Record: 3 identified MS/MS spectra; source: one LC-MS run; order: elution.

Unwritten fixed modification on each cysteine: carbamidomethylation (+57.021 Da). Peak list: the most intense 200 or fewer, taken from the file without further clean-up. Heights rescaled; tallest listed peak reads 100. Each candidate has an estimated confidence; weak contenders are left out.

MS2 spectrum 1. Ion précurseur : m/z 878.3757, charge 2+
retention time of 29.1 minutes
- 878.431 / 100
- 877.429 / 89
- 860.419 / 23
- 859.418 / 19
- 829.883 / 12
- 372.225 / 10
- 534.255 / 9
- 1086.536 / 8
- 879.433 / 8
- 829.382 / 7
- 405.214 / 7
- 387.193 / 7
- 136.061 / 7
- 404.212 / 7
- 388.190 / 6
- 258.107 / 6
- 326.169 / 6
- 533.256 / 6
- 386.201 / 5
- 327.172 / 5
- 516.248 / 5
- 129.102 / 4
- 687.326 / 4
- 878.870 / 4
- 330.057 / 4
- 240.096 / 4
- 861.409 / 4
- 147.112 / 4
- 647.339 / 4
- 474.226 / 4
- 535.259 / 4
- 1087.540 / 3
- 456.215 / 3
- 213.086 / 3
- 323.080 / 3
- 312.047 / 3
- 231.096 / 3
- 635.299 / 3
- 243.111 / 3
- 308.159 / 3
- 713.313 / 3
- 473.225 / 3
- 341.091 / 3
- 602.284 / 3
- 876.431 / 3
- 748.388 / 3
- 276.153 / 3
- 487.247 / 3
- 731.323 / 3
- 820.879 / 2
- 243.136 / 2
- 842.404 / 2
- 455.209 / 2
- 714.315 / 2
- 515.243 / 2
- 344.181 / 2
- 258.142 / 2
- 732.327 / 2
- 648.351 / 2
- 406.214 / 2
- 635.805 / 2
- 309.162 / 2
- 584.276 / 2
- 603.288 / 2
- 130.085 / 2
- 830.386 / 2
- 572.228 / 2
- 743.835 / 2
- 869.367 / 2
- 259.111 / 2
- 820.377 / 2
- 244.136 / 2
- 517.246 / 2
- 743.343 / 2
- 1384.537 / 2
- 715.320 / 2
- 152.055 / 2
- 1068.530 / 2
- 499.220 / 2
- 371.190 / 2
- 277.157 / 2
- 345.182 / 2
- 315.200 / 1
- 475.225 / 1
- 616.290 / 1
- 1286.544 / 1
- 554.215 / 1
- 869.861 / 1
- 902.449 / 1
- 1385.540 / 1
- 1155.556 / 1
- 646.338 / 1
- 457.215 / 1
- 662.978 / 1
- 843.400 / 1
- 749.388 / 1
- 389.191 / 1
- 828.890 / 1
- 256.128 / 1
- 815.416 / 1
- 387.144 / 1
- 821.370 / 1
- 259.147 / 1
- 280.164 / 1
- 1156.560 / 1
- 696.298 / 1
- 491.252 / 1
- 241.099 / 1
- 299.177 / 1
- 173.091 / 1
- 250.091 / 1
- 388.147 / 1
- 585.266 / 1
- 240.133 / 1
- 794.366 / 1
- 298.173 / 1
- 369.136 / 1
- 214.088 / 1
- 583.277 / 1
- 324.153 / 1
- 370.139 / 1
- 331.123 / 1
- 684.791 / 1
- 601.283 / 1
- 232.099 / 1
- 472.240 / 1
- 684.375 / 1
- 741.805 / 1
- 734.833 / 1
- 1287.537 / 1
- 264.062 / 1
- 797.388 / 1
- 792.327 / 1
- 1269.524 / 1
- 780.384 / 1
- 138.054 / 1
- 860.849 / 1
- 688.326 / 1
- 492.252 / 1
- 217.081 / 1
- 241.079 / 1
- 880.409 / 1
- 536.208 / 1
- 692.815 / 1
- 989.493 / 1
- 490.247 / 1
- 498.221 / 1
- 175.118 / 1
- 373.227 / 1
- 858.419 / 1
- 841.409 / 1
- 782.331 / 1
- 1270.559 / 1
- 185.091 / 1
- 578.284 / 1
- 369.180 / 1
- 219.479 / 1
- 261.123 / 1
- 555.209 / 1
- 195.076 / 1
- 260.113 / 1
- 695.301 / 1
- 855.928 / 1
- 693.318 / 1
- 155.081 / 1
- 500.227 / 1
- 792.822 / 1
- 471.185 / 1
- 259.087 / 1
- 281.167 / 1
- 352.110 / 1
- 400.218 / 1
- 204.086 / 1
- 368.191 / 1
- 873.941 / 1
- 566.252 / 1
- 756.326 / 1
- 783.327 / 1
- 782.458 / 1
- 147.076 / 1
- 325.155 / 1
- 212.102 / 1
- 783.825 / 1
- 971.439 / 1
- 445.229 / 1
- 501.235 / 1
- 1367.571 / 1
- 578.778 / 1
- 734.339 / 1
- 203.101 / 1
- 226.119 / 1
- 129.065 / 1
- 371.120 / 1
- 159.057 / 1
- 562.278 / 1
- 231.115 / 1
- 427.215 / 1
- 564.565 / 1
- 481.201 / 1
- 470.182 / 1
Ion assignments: y1 at 147.112, y3 at 315.200, y4 at 372.225, y5 at 487.247, y6 at 616.290, y7 at 687.326, y8 at 815.416, y9 at 902.449, y10 at 989.493, y11 at 1086.536, y13 at 1367.571, y14(2+) at 741.805, y15(2+) at 792.327, b2 at 173.091, y1-H2O at 129.102, y1-NH3 at 130.085, y3-NH3 at 298.173, y11-H2O at 1068.530, y12-H3PO4 at 1155.556, y12-H3PO4(2+) at 578.284, y13-H3PO4(2+) at 635.299, y14-H3PO4(2+) at 692.815, y15-H3PO4(2+) at 743.343, b2-H2O at 155.081, b3-H2O at 256.128, b6-H3PO4 at 572.228, b10-H3PO4 at 971.439, b13-H3PO4 at 1286.544, parent-H3PO4(2+) at 829.382, parent-H2O(2+) at 869.367, int GPA at 226.119, int TDN at 331.123, int PSSK at 400.218, y4 13C at 373.227, y13-H3PO4(2+) 13C at 635.805, y7 13C at 688.326, y14-H3PO4(2+) 13C at 693.318, y15(2+) 13C at 792.822, parent-H3PO4(2+) 13C at 829.883, parent-H3PO4(2+) 13C2 at 830.386, parent-H2O(2+) 13C at 869.861, y11 13C at 1087.540, y12-H3PO4 13C at 1156.560, b13-H3PO4 13C at 1287.537
Potential peptides:
  ATTDNS[Phospho]PSSKAEDGPAK | confident
Molecular formula: C67H111N20O33P
Mass error: +0.5 ppm
Explained intensity: 16%
Source protein: Neuromodulin (Gap43, P07936)
Order not shown by the fragments: A1-T2, N5-S6, P15-A16

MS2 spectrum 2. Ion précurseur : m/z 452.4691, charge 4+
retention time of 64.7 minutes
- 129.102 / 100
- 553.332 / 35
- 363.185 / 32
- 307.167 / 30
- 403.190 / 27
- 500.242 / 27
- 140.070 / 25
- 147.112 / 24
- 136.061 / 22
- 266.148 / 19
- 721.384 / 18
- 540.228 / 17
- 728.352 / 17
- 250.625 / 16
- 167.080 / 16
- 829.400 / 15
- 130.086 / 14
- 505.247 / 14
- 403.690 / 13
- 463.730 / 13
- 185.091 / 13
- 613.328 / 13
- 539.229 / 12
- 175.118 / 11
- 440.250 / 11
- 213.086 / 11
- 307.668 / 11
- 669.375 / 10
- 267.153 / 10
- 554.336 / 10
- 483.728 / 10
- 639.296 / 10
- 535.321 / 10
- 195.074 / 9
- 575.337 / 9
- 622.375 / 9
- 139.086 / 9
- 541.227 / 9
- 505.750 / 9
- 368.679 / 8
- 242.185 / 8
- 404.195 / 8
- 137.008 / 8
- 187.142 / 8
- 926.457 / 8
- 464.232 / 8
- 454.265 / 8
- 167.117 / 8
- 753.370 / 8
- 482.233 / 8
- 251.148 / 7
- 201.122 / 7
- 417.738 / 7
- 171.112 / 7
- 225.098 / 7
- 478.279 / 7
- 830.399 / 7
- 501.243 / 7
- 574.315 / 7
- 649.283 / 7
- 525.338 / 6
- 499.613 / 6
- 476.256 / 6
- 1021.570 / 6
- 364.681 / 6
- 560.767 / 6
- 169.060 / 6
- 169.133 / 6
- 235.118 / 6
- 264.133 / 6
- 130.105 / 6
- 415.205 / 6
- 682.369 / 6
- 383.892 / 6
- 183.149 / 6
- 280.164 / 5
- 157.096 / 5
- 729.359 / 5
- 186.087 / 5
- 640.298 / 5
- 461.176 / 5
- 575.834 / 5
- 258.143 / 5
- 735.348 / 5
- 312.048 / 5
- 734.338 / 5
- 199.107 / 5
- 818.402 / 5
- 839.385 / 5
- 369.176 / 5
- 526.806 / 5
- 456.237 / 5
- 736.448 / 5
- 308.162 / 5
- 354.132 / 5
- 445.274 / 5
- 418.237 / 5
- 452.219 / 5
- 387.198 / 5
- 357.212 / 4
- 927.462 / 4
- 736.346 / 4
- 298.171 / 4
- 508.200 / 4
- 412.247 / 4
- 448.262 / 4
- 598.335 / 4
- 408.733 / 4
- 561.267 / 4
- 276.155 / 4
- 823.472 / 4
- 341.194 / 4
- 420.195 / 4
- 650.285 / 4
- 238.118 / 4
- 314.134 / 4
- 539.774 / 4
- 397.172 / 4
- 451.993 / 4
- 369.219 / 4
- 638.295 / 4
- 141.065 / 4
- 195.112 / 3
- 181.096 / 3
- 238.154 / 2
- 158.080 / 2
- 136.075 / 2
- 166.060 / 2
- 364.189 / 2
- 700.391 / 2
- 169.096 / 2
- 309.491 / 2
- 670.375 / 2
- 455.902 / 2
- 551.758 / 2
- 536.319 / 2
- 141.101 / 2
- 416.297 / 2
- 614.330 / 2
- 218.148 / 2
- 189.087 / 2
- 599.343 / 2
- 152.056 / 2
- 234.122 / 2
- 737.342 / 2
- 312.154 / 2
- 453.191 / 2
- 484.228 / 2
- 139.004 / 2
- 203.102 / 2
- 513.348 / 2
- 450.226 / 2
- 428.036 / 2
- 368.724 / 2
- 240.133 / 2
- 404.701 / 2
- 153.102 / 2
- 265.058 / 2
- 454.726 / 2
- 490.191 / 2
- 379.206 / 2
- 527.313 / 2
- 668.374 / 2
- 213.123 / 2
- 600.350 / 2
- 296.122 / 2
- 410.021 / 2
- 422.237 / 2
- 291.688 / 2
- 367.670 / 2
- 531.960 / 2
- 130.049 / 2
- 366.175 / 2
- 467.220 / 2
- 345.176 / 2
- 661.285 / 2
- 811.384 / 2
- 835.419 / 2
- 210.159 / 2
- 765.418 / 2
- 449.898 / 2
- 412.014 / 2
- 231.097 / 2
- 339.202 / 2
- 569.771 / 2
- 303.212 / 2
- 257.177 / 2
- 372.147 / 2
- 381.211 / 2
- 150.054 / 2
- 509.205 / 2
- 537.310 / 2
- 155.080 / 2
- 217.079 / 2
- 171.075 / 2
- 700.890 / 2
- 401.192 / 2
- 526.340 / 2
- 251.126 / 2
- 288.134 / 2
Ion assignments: y1 at 147.112, y2 at 276.155, y3 at 363.185, y4 at 500.242, y4(2+) at 250.625, y5 at 613.328, y5(2+) at 307.167, y6 at 728.352, y6(2+) at 364.681, y7 at 829.400, y7(2+) at 415.205, y8 at 926.457, y8(2+) at 463.730, y8(3+) at 309.491, b2 at 231.097, b6 at 700.391, b12(3+) at 482.233, y1-H2O at 129.102, y1-NH3 at 130.086, y2-H2O at 258.143, y3-H2O at 345.176, y7-H2O at 811.384, y8-H2O(2+) at 454.726, y9-H3PO4(2+) at 505.247, y10-H3PO4(2+) at 569.771, b2-H2O at 213.086, b4-H2O at 454.265, b5-H2O at 553.332, b6-H2O at 682.369, a2 at 203.102, int PTD-H2O at 296.122, int PTD at 314.134, int KVE-H2O at 339.202, int KVE at 357.212, int DIH at 366.175, int TDIH at 467.220, y1-H2O 13C at 130.105, y4(2+) 13C at 251.126, y5(2+) 13C at 307.668, y3 13C at 364.189, y8(2+) 13C at 464.232, y4 13C at 501.243, y9-H3PO4(2+) 13C at 505.750, b5-H2O 13C at 554.336, y5 13C at 614.330, y6 13C at 729.359, y7 13C at 830.399, y8 13C at 927.462
Potential peptides:
  ETIKVET[Phospho]PTDIHSEK | fairly confident
Molecular formula: C74H124N19O31P
Mass error: +1.4 ppm
Explained intensity: 39%
Order not shown by the fragments: E1-T2, I3-E6

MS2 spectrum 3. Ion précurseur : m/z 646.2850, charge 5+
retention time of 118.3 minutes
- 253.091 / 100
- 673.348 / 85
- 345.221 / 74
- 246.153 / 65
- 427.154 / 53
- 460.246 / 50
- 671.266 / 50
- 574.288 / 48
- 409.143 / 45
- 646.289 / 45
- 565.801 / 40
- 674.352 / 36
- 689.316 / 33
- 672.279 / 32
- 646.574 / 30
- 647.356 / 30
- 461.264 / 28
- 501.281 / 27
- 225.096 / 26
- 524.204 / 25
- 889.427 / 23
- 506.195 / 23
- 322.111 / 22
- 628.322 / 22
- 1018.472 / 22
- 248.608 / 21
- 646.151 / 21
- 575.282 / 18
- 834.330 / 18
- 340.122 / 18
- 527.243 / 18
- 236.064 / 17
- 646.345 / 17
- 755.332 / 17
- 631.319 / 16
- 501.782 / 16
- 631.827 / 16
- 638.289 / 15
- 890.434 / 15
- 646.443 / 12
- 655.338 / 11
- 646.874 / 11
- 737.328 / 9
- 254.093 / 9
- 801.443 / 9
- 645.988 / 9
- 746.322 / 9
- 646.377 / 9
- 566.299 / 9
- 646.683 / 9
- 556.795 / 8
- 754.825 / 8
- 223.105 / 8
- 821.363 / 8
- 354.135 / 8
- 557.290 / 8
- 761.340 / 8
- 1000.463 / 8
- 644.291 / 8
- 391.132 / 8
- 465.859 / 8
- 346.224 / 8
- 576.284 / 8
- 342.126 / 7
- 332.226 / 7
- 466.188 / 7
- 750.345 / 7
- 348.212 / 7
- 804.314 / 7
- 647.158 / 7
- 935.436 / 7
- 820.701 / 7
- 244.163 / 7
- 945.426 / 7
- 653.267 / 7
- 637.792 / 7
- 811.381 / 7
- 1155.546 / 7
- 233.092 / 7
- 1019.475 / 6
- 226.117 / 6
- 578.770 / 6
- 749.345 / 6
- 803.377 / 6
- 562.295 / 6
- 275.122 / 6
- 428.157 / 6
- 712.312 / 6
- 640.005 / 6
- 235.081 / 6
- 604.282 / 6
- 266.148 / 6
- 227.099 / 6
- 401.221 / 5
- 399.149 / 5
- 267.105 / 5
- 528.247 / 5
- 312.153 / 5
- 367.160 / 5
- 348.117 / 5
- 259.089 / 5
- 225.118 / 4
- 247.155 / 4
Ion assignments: y2 at 246.153, y3 at 345.221, y4 at 460.246, y5 at 574.288, y6 at 689.316, y8 at 889.427, y9 at 1018.472, y13(2+) at 754.825, y14(2+) at 811.381, b2 at 253.091, b3 at 340.122, b4 at 427.154, b5 at 524.204, b6 at 671.266, b7 at 834.330, y9-H2O at 1000.463, y11-H2O(2+) at 637.792, y11-NH3(2+) at 638.289, y13-NH3(2+) at 746.322, b2-H2O at 235.081, b3-H2O at 322.111, b4-H2O at 409.143, b5-H2O at 506.195, b6-H2O at 653.267, a2 at 225.096, int HE at 267.105, int HH at 275.122, int TDH at 354.135, y2 13C at 247.155, b2 13C at 254.093, y3 13C at 346.224, b4 13C at 428.157, y8 13C at 890.434, y9 13C at 1019.475
Potential peptides:
  DHSSPFYS[Phospho]PSHNGLLTDHHESLDNDVAR | fairly confident
  DHSSPFYSPS[Phospho]HNGLLTDHHESLDNDVAR | doubtful
These differ only in where the modification sits.
Molecular formula: C134H196N41O51P
Mass error: +4.5 ppm
Explained intensity: 48%
Order not shown by the fragments: D1-H2, S8-L14, T16-H19, S21-L22, A27-R28

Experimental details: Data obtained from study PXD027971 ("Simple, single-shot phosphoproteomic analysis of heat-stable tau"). The study's record names Macaca mulatta and Rattus norvegicus. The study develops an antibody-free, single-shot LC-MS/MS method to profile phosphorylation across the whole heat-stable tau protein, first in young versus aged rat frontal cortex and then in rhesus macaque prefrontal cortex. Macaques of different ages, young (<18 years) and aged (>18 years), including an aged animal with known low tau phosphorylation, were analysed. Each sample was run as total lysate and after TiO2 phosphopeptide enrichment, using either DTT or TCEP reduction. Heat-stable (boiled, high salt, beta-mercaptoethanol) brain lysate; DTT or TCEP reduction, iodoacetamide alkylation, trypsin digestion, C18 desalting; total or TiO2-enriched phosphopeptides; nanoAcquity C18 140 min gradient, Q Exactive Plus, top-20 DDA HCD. The proteins were cleaved with trypsin.